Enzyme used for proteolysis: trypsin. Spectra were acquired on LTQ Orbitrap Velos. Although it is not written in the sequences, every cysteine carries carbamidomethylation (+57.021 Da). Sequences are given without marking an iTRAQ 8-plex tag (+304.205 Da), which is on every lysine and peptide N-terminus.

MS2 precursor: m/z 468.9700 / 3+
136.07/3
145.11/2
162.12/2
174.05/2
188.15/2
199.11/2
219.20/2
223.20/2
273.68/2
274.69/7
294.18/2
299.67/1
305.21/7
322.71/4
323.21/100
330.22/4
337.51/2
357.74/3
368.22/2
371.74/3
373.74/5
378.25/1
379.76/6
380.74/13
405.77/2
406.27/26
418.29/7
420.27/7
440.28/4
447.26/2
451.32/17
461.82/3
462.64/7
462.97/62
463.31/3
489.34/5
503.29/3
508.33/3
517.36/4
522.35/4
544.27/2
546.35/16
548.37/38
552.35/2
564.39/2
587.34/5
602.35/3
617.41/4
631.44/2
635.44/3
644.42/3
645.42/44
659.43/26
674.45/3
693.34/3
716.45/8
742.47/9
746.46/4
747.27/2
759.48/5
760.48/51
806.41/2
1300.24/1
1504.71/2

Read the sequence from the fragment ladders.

Neutral mass 1403.888 Da (precursor m/z 468.9700, 3+).

Reading from the C-terminal end, the y series starts at water plus a proton (19.018):
y1 451.32: +432.30 = K(+304.21)
y2 548.37: +97.05 = P
y3 645.42: +97.05 = P
MH+ minus the last y ion: 759.48 = a gap, left open

b ions, from the N-terminus, starting at a proton (1.007):
b1 418.29: +417.28 = L/I with the terminal +304.21
b2 489.34: +71.05 = A
b3 546.35: +57.01 = G
b4 659.43: +113.08 = L/I
b5 760.48: +101.05 = T
Subtracting water and the last b ion from MH+: 626.40 = a gap, left open

Match = IAGLTPPK, mass (calc.) = 1403.896 Da. The steps do not tell L from I, so the letters chosen there are not shown by the ladders.

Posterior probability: 0.99
Ions assigned: 323.21 y3++ | 462.97 p-H2O+++ | 760.48 b5 | 645.42 y3 | 548.37 y2 | 659.43 b4 | 451.32 y1 | 546.35 b3 | 742.47 b5-H2O | 274.69 y2++ | 418.29 b1 | 305.21 whole tag | 489.34 b2 | 373.74 y4++ | 631.44 a4 | 199.11 int. TP